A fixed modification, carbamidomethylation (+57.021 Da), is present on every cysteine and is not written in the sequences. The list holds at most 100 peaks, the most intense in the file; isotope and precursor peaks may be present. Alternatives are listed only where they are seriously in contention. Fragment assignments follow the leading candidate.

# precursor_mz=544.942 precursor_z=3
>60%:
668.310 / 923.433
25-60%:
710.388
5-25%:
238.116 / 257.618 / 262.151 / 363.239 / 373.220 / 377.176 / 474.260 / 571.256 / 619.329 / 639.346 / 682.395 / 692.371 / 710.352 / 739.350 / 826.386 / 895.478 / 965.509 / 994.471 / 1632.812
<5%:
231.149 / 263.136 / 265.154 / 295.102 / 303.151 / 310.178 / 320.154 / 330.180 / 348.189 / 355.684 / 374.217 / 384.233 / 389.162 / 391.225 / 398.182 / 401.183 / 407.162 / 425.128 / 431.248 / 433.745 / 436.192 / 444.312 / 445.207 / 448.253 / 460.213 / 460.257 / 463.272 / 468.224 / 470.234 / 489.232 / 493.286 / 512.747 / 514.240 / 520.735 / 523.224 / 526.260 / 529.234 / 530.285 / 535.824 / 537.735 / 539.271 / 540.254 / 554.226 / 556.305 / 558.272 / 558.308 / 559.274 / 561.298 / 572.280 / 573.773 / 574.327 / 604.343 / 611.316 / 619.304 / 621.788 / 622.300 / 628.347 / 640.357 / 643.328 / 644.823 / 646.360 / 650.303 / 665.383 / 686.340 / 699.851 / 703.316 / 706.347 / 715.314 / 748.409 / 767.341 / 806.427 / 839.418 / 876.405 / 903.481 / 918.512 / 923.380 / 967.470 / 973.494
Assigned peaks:
* 257.618 = y4^2+
* 262.151 = y2
* 330.180 = VTF-18 internal
* 348.189 = VTF internal
* 363.239 = a3
* 373.220 = b3-18
* 377.176 = y3
* 474.260 = b9-18^2+
* 489.232 = y10-17^2+
* 514.240 = y4
* 539.271 = prec-17^3+
* 554.226 = y5-17
* 571.256 = y5
* 621.788 = y12^2+
* 639.346 = b5
* 650.303 = y6-18
* 668.310 = y6
* 682.395 = a6
* 686.340 = b13^2+
* 692.371 = b6-18
* 710.388 = b6
* 739.350 = y7
* 826.386 = y8
* 923.433 = y9
* 965.509 = b9
* 994.471 = y10
* 1632.812 = prec
Possible sequences:
  KYVTFAPSAPGHDSR (confidence 99%)
Mods: none
Intensity explained: 60%
Bonds covered: 10 of 14
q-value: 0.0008
Source protein: Cell envelope biogenesis protein OmpA (BKM63_04650, A0A1J7CPQ2)
Neutral mass: 1631.804 Da
Cleavage: one end was not made by the enzyme
Order not shown by the fragments: K1-V3, T4-F5, S14-R15

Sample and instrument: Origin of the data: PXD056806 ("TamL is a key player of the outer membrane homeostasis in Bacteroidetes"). The sample under study is from Flavobacterium johnsoniae. The sample: medium: CYE medium. The protein sample was treated with trypsin for digestion. Acquired on timsTOF Pro.